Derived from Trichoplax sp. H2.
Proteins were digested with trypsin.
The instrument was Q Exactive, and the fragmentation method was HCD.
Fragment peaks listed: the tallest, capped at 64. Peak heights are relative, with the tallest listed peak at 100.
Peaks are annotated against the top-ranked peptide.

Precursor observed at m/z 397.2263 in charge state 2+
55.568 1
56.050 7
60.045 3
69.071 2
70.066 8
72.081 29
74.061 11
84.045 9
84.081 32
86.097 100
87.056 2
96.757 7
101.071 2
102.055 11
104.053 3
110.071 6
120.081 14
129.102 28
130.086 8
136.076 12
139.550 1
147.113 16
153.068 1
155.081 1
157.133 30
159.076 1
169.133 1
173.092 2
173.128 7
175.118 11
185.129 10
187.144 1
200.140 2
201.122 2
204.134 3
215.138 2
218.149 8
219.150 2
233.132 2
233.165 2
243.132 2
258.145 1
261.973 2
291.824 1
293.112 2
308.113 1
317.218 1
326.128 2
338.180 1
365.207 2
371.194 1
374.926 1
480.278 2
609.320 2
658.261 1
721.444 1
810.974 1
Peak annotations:
y1	147.113
y2	218.149
y3	317.218
y4	480.278
y5	609.320
b2	185.129
y1-H2O	129.102
y1-NH3	130.086
y2-H2O	200.140
y2-NH3	201.122
a2	157.133
int(LE-CO)	215.138
int(LE)	243.132
int(EY)	293.112
imm V	72.081
imm E-H2O	84.045
imm K-NH3	84.081
imm L/I	86.097
imm E	102.055
imm Y	136.076
Potential peptides:
1. ALEYVAK (secure)
Formula: C37H60N8O11
Share of listed intensity explained: 72%
Observed mass: 792.438 Da
Order taken from the database: A1-L2